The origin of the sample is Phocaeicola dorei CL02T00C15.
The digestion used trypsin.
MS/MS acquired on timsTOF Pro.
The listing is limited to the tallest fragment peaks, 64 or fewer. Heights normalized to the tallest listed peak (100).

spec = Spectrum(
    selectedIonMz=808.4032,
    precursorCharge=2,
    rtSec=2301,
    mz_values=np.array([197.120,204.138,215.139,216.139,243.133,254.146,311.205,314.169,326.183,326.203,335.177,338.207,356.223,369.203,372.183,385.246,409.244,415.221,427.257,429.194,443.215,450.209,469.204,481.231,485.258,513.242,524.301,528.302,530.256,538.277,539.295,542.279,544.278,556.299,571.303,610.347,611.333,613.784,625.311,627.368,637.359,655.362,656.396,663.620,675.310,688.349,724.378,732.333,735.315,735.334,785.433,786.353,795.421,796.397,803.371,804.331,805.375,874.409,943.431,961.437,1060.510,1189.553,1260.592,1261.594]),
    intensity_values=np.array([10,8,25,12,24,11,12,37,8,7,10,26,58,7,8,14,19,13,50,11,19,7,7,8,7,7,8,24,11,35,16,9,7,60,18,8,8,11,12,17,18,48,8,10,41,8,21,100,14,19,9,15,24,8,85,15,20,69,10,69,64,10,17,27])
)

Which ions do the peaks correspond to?
m/z 204.138: y2+ +GK
m/z 335.177: y3+ +M
m/z 450.209: y4+ +D
m/z 675.310: y6+ +PQ
m/z 732.333: y7+ +G
m/z 803.371: y8+ +A
m/z 874.409: y9+ +A
m/z 961.437: y10+ +S
m/z 481.231: y10++
m/z 1060.510: y11+ +V
m/z 1189.553: y12+ +E
m/z 1260.592: y13+ +A
m/z 243.133: b2+ +EI
m/z 356.223: b3+ +I
m/z 427.257: b4+ +A
m/z 556.299: b5+ +E
m/z 655.362: b6+ +V
m/z 786.353: y8-NH3+
m/z 429.194: y9-NH3++
m/z 943.431: y10-H2O+
m/z 338.207: b3-H2O+
m/z 409.244: b4-H2O+
m/z 538.277: b5-H2O+
m/z 637.359: b6-H2O+
m/z 724.378: b7-H2O+
m/z 795.421: b8-H2O+
m/z 215.139: a2+
m/z 528.302: a5+
m/z 627.368: a6+
m/z 314.169: internal-IAE

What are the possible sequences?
{"EIIAEVSAAGPQDMGK": 0.99}

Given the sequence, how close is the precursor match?
We calculate m/z 808.4034, so the error is -0.3 ppm.

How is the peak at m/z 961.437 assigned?
m/z 961.437, ion y10+, the last 10 residues (SAAGPQDMGK), charge 1+.

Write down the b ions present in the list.
b2, b3, b4, b5 and b6.